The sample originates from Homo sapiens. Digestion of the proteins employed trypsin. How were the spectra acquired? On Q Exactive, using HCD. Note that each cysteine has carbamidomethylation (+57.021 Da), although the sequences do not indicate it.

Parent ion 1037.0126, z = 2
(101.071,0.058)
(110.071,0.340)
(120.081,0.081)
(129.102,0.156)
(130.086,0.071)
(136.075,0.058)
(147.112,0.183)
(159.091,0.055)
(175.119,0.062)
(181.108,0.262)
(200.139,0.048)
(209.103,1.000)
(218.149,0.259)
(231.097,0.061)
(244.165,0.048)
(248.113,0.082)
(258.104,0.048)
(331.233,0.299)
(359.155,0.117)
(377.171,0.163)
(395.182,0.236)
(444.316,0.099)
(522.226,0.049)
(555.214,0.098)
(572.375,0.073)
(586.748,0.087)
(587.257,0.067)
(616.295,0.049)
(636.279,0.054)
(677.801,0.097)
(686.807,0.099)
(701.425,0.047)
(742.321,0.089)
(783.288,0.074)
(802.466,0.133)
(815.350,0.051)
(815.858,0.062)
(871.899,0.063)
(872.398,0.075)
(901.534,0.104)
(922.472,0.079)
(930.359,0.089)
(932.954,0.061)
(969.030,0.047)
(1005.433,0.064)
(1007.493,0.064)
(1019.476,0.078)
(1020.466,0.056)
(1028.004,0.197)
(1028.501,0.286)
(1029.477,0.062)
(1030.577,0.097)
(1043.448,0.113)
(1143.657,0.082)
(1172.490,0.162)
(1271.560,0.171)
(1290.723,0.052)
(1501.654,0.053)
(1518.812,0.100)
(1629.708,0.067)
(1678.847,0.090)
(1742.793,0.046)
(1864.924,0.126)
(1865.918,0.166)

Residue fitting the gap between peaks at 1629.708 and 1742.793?
Subtraction gives 113.085, which matches the residue mass of leucine or isoleucine (L/I) (113.084).

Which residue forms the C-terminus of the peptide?
Lysine, i.e. K.

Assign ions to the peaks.
147.11 y1
218.15 y2
331.23 y3
444.32 y4
572.38 y5
701.43 y6
802.47 y7
901.53 y8
1030.58 y9
1143.66 y10
1290.72 y11
1518.81 y14
1678.85 y15
1864.92 y16
932.95 y16(2+)
209.10 b2
395.18 b3
555.21 b4
783.29 b7
930.36 b8
1043.45 b9
522.23 b9(2+)
1172.49 b10
586.75 b10(2+)
1271.56 b11
636.28 b11(2+)
686.81 b12(2+)
1501.65 b13
1629.71 b14
815.35 b14(2+)
1742.79 b15
871.90 b15(2+)
129.10 y1-H2O
130.09 y1-NH3
200.14 y2-H2O
377.17 b3-H2O
677.80 b12-H2O(2+)
742.32 b13-H2O(2+)
181.11 a2
1028.00 p-H2O(2+)
1028.50 p-NH3(2+)
231.10 internal TE
359.16 internal TEQ
101.07 Q immonium
110.07 H immonium
120.08 F immonium
159.09 W immonium
815.86 b14(2+)+i
872.40 b15(2+)+i
1865.92 y16+i

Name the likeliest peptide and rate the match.
HAWCGGNFLEVTEQILAK (99%)

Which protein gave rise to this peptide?
Vesicle-associated membrane protein 7 (VAMP7, P51809), residues 18 to 35.

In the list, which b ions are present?
b2, b3, b4, b7, b8, b9, b10, b11, b12, b13, b14 and b15.